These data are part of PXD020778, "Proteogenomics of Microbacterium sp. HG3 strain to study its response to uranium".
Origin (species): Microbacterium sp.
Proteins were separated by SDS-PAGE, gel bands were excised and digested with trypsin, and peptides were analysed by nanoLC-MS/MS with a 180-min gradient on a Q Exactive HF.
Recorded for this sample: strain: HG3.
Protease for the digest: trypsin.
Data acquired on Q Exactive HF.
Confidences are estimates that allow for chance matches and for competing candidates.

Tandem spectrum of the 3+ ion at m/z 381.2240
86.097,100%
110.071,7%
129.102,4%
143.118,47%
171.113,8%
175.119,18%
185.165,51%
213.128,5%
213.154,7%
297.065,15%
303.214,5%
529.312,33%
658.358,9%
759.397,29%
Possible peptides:
1) LVGITEPEKR [very strong]
Mods: none
Elemental formula: C50H88N14O16
Calculated monoisotopic mass: 1140.6503 Da
Precursor mass error: -0.1 ppm
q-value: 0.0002
Explained peaks:
86.097,100% Imm-L/I
110.071,7% ?
129.102,4% ?
143.118,47% int. GI-28
171.113,8% int. GI
175.119,18% y1
185.165,51% a2
213.128,5% ?
213.154,7% ?
297.065,15% ?
303.214,5% y2
529.312,33% y4
658.358,9% y5
759.397,29% y6